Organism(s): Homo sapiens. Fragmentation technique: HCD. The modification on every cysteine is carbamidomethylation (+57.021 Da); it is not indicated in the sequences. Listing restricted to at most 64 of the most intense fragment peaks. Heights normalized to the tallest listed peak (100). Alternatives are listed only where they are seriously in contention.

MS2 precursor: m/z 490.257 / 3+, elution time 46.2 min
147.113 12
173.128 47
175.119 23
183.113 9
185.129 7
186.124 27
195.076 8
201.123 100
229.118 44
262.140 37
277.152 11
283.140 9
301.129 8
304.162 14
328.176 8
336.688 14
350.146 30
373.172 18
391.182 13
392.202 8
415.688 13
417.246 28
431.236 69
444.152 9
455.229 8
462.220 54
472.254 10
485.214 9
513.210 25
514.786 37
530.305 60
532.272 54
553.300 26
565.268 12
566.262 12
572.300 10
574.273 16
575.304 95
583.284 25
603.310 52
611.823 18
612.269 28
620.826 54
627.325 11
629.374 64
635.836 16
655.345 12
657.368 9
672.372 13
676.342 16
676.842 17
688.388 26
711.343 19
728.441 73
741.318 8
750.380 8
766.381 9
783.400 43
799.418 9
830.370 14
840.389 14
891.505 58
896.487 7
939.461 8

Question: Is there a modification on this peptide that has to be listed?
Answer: No, nothing to report.

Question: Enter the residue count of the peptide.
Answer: It has 13 residues.

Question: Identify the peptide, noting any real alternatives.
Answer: VEPDHYVVVGAQR
Confidence in the match: confident, 99%

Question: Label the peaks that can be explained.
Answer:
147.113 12 ?
173.128 47 ?
175.119 23 y1
183.113 9 ?
185.129 7 ?
186.124 27 ?
195.076 8 ?
201.123 100 a2
229.118 44 b2
262.140 37 ?
277.152 11 ?
283.140 9 ?
301.129 8 int. HY
304.162 14 ?
328.176 8 ?
336.688 14 ?
350.146 30 int. PDH
373.172 18 ?
391.182 13 ?
392.202 8 ?
415.688 13 ?
417.246 28 ?
431.236 69 y4
444.152 9 ?
455.229 8 ?
462.220 54 ?
472.254 10 ?
485.214 9 ?
513.210 25 int. PDHY
514.786 37 y9²⁺
530.305 60 y5
532.272 54 ?
553.300 26 ?
565.268 12 ?
566.262 12 ?
572.300 10 y10²⁺
574.273 16 ?
575.304 95 ?
583.284 25 ?
603.310 52 ?
611.823 18 y11-H2O²⁺
612.269 28 ?
620.826 54 y11²⁺
627.325 11 ?
629.374 64 y6
635.836 16 ?
655.345 12 ?
657.368 9 ?
672.372 13 ?
676.342 16 y12-H2O²⁺
676.842 17 y12-H2O²⁺+i
688.388 26 ?
711.343 19 int. PDHYVV
728.441 73 y7
741.318 8 b6
750.380 8 ?
766.381 9 ?
783.400 43 ?
799.418 9 ?
830.370 14 ?
840.389 14 b7
891.505 58 y8
896.487 7 ?
939.461 8 b8

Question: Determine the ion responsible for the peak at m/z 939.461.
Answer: The peak at m/z 939.461 is b8: the first 8 residues (VEPDHYVV), charge 1+.

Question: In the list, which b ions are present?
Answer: b2, b6, b7 and b8.

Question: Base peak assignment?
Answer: Peak at m/z 201.123, assigned a2: the first 2 residues (VE), charge 1+, minus CO.